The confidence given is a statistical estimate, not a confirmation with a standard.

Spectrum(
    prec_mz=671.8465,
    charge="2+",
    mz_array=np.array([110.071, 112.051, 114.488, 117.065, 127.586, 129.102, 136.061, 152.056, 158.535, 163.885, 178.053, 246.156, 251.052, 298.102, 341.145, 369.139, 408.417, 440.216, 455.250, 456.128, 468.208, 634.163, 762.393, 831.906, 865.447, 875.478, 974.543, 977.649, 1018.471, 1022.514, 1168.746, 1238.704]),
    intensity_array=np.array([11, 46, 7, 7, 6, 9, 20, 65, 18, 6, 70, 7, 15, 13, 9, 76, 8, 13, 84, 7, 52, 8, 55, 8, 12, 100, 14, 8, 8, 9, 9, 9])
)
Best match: (pyro)-QDAAVLATEEGKK (90%)
Mods: cyclisation to pyroglutamate on the N-terminus | Elemental formula: C57H95N15O22 | Matched intensity: 41% | Bond coverage: 4 of 12 | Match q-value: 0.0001 | Protein: Flagellar protein FliL (fliL, P0ABY0) | Protein positions: 108-120
Fragment annotation:
762.393,y7
875.478,y8 +L
974.543,y9 +V
298.102,b3 +(pyro)-QDA
369.139,b4 +A
468.208,b5 +V
129.102,y1-H2O
341.145,a4

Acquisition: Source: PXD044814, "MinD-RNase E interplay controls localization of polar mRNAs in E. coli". The sample comes from Escherichia coli. The protease used was trypsin. The instrument in this experiment was Q Exactive Plus. These are deconvoluted peaks, so an ion of higher charge, the precursor included, can appear at its 1+ m/z.